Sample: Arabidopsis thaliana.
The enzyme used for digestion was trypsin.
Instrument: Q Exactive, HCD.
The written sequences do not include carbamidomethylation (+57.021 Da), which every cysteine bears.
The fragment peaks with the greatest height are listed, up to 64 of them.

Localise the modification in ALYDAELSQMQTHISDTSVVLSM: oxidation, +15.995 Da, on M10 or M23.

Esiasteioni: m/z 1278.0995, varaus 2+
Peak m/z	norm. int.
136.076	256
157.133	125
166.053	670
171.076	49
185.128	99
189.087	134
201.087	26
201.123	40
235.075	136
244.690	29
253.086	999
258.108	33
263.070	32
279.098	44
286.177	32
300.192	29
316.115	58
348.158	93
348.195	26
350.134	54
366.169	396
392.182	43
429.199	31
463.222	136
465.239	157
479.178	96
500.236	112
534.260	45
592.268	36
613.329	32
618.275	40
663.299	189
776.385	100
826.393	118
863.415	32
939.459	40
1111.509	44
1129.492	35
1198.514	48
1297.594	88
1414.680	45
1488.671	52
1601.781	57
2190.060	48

The site is M23, that is, ALYDAELSQMQTHISDTSVVLSM(ox). The modification must be on M23, not on M10, to fit y1 at 166.053, y2 at 253.086 and y3 at 366.169.

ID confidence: very high
Explained peaks:
- Imm-Y, 136.076
- a2, 157.133
- y1, 166.053
- b2, 185.128
- y2-64, 189.087
- internal AE, 201.087
- internal LS, 201.123
- y2-18, 235.075
- y2, 253.086
- internal YD, 279.098
- internal SVV, 286.177
- internal VLS, 300.192
- internal DAE, 316.115
- y3-18, 348.158
- b3, 348.195
- internal YDA, 350.134
- y3, 366.169
- internal LYD, 392.182
- internal DAEL, 429.199
- b4, 463.222
- y4, 465.239
- internal YDAE, 479.178
- b5, 534.260
- b6, 663.299
- b7, 776.385
- b8, 863.415
- b13, 1488.671
- b14, 1601.781
- b20, 2190.060